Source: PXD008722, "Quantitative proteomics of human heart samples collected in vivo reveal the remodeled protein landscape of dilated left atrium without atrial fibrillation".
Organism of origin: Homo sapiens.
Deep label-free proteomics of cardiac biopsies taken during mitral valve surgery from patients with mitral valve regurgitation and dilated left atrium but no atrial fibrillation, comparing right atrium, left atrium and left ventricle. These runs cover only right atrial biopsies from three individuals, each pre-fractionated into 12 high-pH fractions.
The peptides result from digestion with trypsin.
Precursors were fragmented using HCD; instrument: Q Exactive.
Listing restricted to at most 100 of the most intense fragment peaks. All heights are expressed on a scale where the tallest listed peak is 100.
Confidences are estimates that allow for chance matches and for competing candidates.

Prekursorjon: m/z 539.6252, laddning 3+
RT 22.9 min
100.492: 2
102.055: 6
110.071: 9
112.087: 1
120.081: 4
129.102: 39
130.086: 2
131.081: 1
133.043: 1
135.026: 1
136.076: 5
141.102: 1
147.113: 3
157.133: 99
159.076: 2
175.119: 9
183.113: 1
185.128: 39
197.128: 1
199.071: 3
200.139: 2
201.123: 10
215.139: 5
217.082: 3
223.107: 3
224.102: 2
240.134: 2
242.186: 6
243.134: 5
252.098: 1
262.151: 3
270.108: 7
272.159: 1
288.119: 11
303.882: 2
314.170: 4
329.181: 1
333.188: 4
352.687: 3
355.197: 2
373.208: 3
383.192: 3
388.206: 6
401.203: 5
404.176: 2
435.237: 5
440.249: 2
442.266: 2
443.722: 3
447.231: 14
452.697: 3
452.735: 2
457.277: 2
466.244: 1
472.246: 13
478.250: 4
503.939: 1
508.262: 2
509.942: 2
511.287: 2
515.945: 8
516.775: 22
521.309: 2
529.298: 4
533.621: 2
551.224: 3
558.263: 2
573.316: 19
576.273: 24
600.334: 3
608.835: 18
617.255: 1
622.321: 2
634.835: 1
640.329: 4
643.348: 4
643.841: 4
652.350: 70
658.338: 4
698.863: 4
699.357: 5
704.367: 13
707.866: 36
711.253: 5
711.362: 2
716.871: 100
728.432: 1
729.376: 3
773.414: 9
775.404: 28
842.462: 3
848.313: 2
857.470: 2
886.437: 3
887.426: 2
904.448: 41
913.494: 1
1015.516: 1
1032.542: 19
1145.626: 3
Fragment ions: 175.119 [y1 +R] | 262.151 [y2 +S] | 333.188 [y3 +A] | 447.231 [y4 +N] | 576.273 [y5 +E] | 704.367 [y6 +K] | 352.687 [y6²⁺] | 775.404 [y7 +A] | 388.206 [y7²⁺] | 904.448 [y8 +E] | 1032.542 [y9 +K] | 516.775 [y9²⁺] | 1145.626 [y10 +L] | 573.316 [y10²⁺] | 608.835 [y11²⁺ +A] | 652.350 [y12²⁺ +S] | 435.237 [y12³⁺] | 716.871 [y13²⁺ +E] | 478.250 [y13³⁺] | 773.414 [y14²⁺ +L] | 515.945 [y14³⁺] | 185.128 [b2 +AL] | 314.170 [b3 +E] | 401.203 [b4 +S] | 842.462 [b8] | 913.494 [b9 +A] | 558.263 [y5-H2O] | 886.437 [y8-H2O] | 887.426 [y8-NH3] | 443.722 [y8-H2O²⁺] | 1015.516 [y9-NH3] | 508.262 [y9-NH3²⁺] | 643.348 [y12-H2O²⁺] | 643.841 [y12-NH3²⁺] | 707.866 [y13-H2O²⁺] | 383.192 [b4-H2O] | 157.133 [a2] | 373.208 [a4] | 533.621 [parent-H2O³⁺] | 131.081 [internal SA-CO] | 159.076 [internal SA] | 199.071 [internal ES-H2O] | 200.139 [internal AK] | 215.139 [internal LE-CO] | 217.082 [internal ES] | 242.186 [internal LK] | 243.134 [internal LE] | 270.108 [internal ESA-H2O] | 272.159 [internal SAL] | 288.119 [internal ESA] | 329.181 [internal KEA] | 442.266 [internal ALKE] | 457.277 [internal KEAK] | 102.055 [Imm-E] | 112.087 [Imm-R-NH3]
Interpretation: ALESALKEAKENASR (99%)
Calculated monoisotopic mass: 1615.8529 Da | Cleavages seen: 14 of 14 | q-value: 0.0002 | Protein match: Kinesin-1 heavy chain (KIF5B, P33176) | Species: Homo sapiens | Precursor neutral mass: 1615.854 Da